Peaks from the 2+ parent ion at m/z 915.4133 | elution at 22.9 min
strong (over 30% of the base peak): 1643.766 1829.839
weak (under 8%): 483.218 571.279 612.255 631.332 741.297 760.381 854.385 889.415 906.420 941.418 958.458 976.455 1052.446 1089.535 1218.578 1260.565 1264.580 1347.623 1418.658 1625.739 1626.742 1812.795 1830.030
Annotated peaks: 483.218 b5, 612.255 b6, 631.332 y5, 741.297 b7, 760.381 y6, 854.385 b8, 889.415 y7, 906.420 prec-H2O(2+), 941.418 b9, 976.455 y8, 1052.446 b10-H2O, 1089.535 y9, 1218.578 y10, 1347.623 y11, 1418.658 y12, 1625.739 y14-H2O, 1626.742 y14-NH3, 1643.766 y14, 1829.839 prec
Suggested sequence: DAPQAEELSEEDQQLK (prob. 0.99)
PTMs: none
Monoisotopic mass: 1828.8327 Da
Mass error: -11.3 ppm
Share of listed intensity explained: 94%
Backbone bonds with an ion: 9 of 15
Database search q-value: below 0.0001
From protein: 26S proteasome regulatory subunit RPN1 (PDIGIT_LOCUS15498, A0A9W4USK7)
Location: 43-58
Organism: Periconia digitata
Precursor neutral mass: 1828.812 Da

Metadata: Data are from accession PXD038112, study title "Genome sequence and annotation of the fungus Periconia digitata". Species of origin: Periconia digitata. The sample: strain: Y3 (CNCM I-4278); material: mycelium. Peptides were generated by digestion with trypsin. Instrument for these spectra: timsTOF Pro.